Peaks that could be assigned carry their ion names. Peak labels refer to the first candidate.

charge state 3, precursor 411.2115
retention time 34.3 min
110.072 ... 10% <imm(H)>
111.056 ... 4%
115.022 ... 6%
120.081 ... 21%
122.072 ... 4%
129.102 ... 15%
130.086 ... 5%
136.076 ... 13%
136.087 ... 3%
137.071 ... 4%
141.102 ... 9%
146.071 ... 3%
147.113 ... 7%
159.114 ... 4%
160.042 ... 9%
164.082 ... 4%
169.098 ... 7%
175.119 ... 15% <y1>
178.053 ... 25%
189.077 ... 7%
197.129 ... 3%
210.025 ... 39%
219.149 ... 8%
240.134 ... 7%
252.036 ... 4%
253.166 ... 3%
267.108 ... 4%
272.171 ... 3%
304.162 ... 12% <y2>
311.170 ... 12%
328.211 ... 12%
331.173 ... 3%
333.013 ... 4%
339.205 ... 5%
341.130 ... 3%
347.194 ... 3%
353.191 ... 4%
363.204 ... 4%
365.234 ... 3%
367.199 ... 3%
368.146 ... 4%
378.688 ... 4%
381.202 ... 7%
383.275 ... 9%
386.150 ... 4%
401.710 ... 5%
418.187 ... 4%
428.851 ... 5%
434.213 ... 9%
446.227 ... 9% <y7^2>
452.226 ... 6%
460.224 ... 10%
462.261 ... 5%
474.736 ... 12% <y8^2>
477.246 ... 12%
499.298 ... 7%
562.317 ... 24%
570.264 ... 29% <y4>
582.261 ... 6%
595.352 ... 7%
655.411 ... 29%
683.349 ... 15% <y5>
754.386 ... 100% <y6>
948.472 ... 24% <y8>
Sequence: PSVGHALHEER
P(correct): 99%
Close rivals: -
Chemical formula: C52H82N18O17
Calculated mass: 1230.6105 Da
Mass error: +1.7 ppm
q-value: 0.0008
Organism: Chlamydomonas reinhardtii
Observed mass: 1230.613 Da
Peptide ends: one end was not made by the enzyme

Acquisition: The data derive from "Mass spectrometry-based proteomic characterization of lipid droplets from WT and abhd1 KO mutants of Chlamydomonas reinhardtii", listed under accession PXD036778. The biological source of the sample is Chlamydomonas reinhardtii. The sample: material: isolated lipid droplets; treatment: nitrogen starvation; genotype: wild type. Proteins were proteolysed with trypsin. Instrument = Q Exactive HF.